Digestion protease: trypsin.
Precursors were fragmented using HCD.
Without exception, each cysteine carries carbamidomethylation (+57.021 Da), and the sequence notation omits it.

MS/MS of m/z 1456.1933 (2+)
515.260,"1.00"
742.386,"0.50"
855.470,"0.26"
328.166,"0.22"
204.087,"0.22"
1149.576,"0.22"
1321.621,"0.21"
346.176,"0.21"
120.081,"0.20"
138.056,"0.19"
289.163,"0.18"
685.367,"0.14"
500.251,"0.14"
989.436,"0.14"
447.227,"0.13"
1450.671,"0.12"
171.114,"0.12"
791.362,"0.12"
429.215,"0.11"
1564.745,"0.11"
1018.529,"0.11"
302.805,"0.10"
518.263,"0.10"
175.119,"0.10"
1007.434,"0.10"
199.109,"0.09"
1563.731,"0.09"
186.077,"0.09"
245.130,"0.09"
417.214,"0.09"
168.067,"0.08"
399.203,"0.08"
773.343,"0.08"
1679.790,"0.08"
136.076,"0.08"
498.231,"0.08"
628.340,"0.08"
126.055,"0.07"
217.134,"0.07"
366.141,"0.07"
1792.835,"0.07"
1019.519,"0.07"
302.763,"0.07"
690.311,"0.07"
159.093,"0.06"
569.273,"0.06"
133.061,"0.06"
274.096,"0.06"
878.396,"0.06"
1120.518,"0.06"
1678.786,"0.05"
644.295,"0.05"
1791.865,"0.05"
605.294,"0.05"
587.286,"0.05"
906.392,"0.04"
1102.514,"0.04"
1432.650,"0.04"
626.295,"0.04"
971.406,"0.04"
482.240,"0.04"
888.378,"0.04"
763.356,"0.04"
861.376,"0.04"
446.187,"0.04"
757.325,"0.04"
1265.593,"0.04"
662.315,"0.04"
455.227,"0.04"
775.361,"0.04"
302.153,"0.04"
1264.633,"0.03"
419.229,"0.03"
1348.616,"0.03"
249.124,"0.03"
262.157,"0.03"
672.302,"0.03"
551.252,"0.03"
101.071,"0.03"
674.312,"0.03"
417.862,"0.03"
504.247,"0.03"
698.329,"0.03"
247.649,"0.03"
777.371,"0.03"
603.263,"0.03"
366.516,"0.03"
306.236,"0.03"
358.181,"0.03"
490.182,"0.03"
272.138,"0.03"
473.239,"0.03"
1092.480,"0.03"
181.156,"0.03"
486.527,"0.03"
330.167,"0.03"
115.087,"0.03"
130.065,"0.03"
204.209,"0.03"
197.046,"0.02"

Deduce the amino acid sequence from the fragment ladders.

With m/z 1456.1933 and charge 2+, the precursor has a neutral mass of 2910.372 Da.

y series read C-terminus first; origin at water plus a proton (19.018):
y1 175.119: +156.101 = R
y2 289.163: +114.044 = N
y4 515.260: +226.097 = a mass that would fit E + P
y5 628.340: +113.080 = L/I
y6 685.367: +57.027 = G
y7 742.386: +57.019 = G
y8 855.470: +113.084 = L/I
y9 1018.529: +163.059 = Y
y10 1149.576: +131.047 = M
y12 1321.621: +172.045 = a mass that would fit D + G
y13 1450.671: +129.050 = E
y15 1678.786: +228.115 = a mass that would fit D + L/I, or E + V
y16 1791.865: +113.079 = L/I
From the final y ion to the whole peptide (MH+): 1119.51 = an unread stretch

b ions read from the N-terminal end; the starting point is a proton (1.007):
b2 199.109: +198.102 = a mass that would fit P + T
b3 346.176: +147.067 = F
b4 447.227: +101.051 = T
b5 518.263: +71.036 = A
b6 605.294: +87.031 = S
b7 662.315: +57.021 = G
b8 791.362: +129.047 = E
b9 878.396: +87.034 = S
b10 1007.434: +129.038 = E
b11 1120.518: +113.084 = L/I
b13 1348.616: +228.098 = a mass that would fit D + L/I, or E + V, or M + P, or N + N

Joining the ladders at b 1348.616 and y 1678.786: 115.02 = D
Joining the ladders at b 1348.616 and y 1450.671: 113.10 = L/I

Reading, N- to C-terminus: [198.102]FTASGESELLDLE[172.045]MYLGGL[226.097]NR (unresolved stretches are given as masses). Each L may be isoleucine.

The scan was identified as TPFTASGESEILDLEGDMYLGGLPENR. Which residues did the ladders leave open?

TP accounts for the 198.102 gap (calc. 198.100).
GD accounts for the 172.045 gap (calc. 172.048).
PE accounts for the 226.097 gap (calc. 226.095).
Calculated mass 2910.359 Da; observed 2910.372 Da.

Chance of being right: 99%
Explained peaks:
  120.081 imm. F
  136.076 imm. Y
  171.114 a2
  175.119 y1
  199.109 b2
  217.134 internal PF-CO
  245.130 internal PF
  249.124 internal FT
  272.138 y2-NH3
  289.163 y2
  328.166 b3-H2O
  330.167 internal SEI
  346.176 b3
  417.214 internal PFTA
  419.229 a4
  429.215 b4-H2O
  447.227 b4
  498.231 y4-NH3
  500.251 b5-H2O
  504.247 internal PFTAS
  515.260 y4
  518.263 b5
  587.286 b6-H2O
  605.294 b6
  628.340 y5
  662.315 b7
  685.367 y6
  742.386 y7
  773.343 b8-H2O
  791.362 b8
  855.470 y8
  878.396 b9
  989.436 b10-H2O
  1007.434 b10
  1018.529 y9
  1102.514 b11-H2O
  1120.518 b11
  1149.576 y10
  1321.621 y12
  1348.616 b13
  1432.650 y13-H2O
  1450.671 y13
  1563.731 y14
  1564.745 y14 isotope
  1678.786 y15
  1679.790 y15 isotope
  1791.865 y16